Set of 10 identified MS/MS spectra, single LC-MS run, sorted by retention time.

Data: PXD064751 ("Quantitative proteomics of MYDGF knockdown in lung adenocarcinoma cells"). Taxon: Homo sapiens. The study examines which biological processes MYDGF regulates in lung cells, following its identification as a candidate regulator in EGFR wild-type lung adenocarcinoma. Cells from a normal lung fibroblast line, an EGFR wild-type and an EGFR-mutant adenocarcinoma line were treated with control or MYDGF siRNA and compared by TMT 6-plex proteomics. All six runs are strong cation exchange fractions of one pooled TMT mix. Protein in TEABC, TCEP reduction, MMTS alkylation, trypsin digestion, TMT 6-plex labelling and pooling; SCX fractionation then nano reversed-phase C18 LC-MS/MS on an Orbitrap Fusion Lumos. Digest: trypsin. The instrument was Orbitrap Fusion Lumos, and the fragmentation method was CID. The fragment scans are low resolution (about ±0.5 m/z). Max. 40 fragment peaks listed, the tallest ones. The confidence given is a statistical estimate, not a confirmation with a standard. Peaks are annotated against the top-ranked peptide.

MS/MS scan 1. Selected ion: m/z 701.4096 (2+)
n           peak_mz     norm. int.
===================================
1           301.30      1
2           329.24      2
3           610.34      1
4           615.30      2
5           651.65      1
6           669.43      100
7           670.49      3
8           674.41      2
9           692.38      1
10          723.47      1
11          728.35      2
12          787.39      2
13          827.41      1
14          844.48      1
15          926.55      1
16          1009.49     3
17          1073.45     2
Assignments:
- 615.30: y_6
- 329.24: b_1
- 674.41: b_4
- 844.48: b_6
Candidate: [TMT6plex]-VM[Oxidation]VVLGPQTGR (probable, 90%)

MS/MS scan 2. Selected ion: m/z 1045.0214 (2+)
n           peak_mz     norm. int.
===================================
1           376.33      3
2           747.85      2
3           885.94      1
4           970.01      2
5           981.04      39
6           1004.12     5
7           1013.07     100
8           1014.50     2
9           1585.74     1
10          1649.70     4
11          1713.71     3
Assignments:
- 376.33: y_1
- 1713.71: b_11
Candidate: [Acetyl]-M[Oxidation]EM[Oxidation]EK[TMT6plex]EFEQIDK[TMT6plex] (probable, 90%)

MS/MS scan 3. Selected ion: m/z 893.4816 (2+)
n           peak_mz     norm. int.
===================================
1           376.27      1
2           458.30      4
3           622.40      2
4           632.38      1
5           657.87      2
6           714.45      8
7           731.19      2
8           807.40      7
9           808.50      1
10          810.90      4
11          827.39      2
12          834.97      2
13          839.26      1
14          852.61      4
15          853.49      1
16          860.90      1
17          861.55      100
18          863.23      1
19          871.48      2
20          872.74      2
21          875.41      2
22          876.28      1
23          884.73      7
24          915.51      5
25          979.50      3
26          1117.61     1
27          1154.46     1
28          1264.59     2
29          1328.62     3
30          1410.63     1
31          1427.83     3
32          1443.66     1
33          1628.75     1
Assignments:
- 861.55: y_5-NH3
- 714.45: y_4-NH3
- 884.73: prec-H2O^2+
- 807.40: b_5
- 458.30: b_2
- 1328.62: y_9
- 979.50: y_6
- 1264.59: b_9-H2O
- 376.27: y_1
- 808.50: b_5 13C
- 1410.63: b_10
- 632.38: y_3
Candidate: [TMT6plex]-LDFSDTM[Oxidation]VQQK[TMT6plex] (secure, 99%)

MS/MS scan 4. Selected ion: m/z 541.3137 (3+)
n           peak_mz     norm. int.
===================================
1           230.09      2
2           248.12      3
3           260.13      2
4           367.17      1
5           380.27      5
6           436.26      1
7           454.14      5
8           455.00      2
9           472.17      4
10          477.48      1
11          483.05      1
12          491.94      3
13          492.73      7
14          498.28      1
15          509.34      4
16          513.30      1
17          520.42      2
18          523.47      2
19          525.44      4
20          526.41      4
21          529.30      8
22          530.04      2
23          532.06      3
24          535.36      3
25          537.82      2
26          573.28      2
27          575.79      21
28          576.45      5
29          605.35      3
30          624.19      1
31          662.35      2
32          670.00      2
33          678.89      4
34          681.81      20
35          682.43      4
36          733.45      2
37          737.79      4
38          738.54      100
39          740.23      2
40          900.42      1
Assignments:
- 576.45: a_3
- 509.34: b_6^2+
- 535.36: prec-H2O^3+
- 605.35: y_3
Candidate: [TMT6plex]-FRAERQDNK[TMT6plex] (probable, 85%); or another sequence or form (outside chance, 15%)

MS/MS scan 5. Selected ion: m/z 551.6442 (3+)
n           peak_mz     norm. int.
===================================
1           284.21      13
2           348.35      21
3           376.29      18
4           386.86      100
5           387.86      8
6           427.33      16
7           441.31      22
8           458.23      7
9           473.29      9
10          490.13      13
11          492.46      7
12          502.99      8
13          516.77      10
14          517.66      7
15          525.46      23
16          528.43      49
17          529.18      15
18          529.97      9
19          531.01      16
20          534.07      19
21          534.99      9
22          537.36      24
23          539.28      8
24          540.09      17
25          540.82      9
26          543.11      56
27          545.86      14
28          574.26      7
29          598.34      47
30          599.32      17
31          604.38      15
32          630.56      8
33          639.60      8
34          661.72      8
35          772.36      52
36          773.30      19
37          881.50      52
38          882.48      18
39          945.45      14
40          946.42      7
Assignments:
- 386.86: y_7^2+
- 881.50: b_6
- 772.36: y_7
- 528.43: y_9^2+
- 598.34: b_4
- 525.46: b_8^2+
- 441.31: b_6^2+
- 348.35: b_5^2+
- 773.30: y_7 13C
- 882.48: b_6 13C
- 599.32: b_4 13C
- 604.38: y_5
- 529.18: y_4-H2O
- 545.86: prec-H2O^3+
- 490.13: b_7^2+
- 661.72: y_12^2+
Candidate: [TMT6plex]-TGPLPWPAGFQPR (probable, 90%)

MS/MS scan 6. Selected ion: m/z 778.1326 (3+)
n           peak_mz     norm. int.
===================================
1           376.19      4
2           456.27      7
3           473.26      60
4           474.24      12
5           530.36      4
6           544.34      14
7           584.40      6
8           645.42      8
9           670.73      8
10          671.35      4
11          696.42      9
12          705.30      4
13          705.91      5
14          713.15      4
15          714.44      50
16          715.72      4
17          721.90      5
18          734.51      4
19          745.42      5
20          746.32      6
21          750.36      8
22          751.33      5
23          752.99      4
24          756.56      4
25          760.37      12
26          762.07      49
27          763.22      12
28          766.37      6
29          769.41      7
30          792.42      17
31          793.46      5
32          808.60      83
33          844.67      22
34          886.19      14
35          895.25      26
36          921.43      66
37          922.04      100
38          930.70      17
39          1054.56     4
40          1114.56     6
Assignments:
- 921.43: b_15-H2O^2+
- 473.26: y_2
- 714.44: b_11^2+
- 762.07: b_12-H2O^2+
- 895.25: b_14^2+
- 844.67: b_13^2+
- 930.70: b_15^2+
- 792.42: y_5
- 544.34: y_3
- 886.19: b_14-H2O^2+
- 474.24: y_2 13C
- 696.42: y_11^2+
- 645.42: y_4
- 456.27: y_2-NH3
- 584.40: b_3
- 793.46: y_5 13C
- 752.99: y_12^2+
- 376.19: y_1
- 1054.56: b_7
Candidate: [TMT6plex]-QLLPM[Oxidation]LLQGTSIFTAPK[TMT6plex] (secure, 99%)

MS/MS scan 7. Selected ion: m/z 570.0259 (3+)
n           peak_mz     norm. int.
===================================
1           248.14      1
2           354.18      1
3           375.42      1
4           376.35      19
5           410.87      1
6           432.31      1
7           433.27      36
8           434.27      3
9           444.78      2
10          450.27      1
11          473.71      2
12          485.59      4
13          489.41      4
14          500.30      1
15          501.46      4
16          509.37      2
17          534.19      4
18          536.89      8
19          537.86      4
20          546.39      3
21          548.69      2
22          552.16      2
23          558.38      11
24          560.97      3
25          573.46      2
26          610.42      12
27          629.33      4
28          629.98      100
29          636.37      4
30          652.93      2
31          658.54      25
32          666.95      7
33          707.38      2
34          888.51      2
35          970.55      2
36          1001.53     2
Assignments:
- 376.35: y_1
- 610.42: b_9^2+
- 536.89: b_8^2+
- 501.46: b_7^2+
- 636.37: y_3
- 489.41: y_2
- 444.78: b_6^2+
- 707.38: y_4
- 888.51: b_6
- 1001.53: b_7
Candidate: [TMT6plex]-FALVEVIAM[Oxidation]IK[TMT6plex] (probable, 90%)

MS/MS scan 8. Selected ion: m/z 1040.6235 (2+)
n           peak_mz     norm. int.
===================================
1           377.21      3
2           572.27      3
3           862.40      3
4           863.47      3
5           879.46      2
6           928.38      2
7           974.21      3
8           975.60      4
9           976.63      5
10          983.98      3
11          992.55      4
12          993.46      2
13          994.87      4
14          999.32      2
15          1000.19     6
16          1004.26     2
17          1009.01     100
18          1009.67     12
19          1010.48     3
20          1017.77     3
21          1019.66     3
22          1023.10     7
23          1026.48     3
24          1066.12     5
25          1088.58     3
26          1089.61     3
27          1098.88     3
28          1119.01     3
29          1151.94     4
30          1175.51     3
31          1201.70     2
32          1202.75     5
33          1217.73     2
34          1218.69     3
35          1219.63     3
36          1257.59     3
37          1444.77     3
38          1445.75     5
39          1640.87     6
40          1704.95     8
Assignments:
- 1704.95: b_12
- 975.60: b_6
- 992.55: y_6
- 1218.69: y_8
- 1444.77: b_10
- 377.21: b_1
- 1219.63: y_8 13C
- 993.46: y_6 13C
- 879.46: y_5
Candidate: [TMT6plex]-FPQFILLLQDM[Oxidation]LK[TMT6plex] (probable, 90%)

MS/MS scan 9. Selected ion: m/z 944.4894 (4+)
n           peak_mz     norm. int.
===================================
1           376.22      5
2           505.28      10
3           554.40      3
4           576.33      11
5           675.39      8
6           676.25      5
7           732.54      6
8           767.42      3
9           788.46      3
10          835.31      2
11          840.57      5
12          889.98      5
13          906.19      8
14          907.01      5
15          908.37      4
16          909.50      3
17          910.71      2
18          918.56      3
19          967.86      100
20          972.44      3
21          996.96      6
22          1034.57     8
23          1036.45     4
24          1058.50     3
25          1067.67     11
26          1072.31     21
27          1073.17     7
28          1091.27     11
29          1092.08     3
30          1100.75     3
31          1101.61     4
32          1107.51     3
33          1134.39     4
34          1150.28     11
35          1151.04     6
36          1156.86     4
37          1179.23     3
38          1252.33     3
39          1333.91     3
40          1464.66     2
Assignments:
- 1072.31: b_18^2+
- 576.33: y_3
- 1150.28: b_20^2+
- 505.28: y_2
- 675.39: y_4
- 376.22: y_1
- 1036.45: b_7
- 908.37: b_6
- 1107.51: b_8
- 788.46: y_5
- 909.50: b_6 13C
Candidate: [TMT6plex]-AFM[Oxidation]EALQAGADISM[Oxidation]IGQFGVGFYSAYLVAEK[TMT6plex] (probable, 90%)

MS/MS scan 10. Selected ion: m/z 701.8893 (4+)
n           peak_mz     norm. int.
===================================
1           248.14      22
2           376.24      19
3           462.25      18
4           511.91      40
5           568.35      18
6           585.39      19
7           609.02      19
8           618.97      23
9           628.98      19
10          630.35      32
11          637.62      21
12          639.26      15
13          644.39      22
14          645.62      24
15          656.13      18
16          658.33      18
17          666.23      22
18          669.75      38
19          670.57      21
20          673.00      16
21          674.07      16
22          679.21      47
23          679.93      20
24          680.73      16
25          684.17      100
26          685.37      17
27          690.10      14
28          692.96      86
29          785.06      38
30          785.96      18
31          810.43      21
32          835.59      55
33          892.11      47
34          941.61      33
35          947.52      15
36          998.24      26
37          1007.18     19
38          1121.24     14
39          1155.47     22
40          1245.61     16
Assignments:
- 835.59: y_13^2+
- 679.21: y_5
- 892.11: y_14^2+
- 511.91: b_7^2+
- 785.06: y_12^2+
- 941.61: y_15^2+
- 998.24: y_16^2+ or b_15-H2O^2+
- 618.97: b_9^2+
- 810.43: b_5
- 1007.18: b_15^2+
- 568.35: b_8^2+
- 1121.24: b_17^2+
Candidate: [TMT6plex]-FYAAQIVLTFEYLHSLDLIYR (probable, 90%)